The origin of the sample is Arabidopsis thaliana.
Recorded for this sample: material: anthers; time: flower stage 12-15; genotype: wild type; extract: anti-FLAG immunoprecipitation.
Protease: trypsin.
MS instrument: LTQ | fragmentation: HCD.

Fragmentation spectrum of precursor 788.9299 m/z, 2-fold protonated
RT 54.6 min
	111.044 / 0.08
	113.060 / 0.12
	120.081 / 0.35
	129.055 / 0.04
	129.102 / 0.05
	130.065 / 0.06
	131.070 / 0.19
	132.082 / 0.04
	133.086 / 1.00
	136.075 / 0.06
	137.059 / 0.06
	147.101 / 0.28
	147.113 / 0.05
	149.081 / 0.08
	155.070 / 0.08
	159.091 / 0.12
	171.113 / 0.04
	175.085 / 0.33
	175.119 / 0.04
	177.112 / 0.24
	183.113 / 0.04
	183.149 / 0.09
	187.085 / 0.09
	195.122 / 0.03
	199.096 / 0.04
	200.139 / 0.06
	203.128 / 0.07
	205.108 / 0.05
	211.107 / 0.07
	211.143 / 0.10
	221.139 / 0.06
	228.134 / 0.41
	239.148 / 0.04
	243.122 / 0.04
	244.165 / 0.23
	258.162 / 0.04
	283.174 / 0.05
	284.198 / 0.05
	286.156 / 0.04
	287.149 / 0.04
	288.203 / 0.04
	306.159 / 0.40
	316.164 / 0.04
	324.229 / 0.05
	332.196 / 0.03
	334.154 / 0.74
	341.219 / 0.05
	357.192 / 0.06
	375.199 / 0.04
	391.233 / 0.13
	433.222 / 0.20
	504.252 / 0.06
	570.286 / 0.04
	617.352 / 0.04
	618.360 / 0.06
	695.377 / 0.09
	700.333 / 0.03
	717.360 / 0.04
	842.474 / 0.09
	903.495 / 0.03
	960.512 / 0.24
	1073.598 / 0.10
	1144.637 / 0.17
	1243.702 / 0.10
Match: FWVALGDGINLFPK, probability 99%
Calculated mass: 1575.8449 Da
Precursor mass error: +0.2 ppm
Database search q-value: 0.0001
Observed mass: 1575.845 Da
Annotation: b2 at 334.154, a2 at 306.159, F immonium at 120.081, y9 at 960.512, y2 at 244.165, b3 at 433.222, y11 at 1144.637, y3 at 391.233, W immonium at 159.091, y12 at 1243.702, y10 at 1073.598, y5 at 618.360, int. WVA at 357.192, int. VAL at 284.198, y1-H2O at 129.102, y1 at 147.113, int. INL at 341.219, int. NLF at 375.199, y8 at 903.495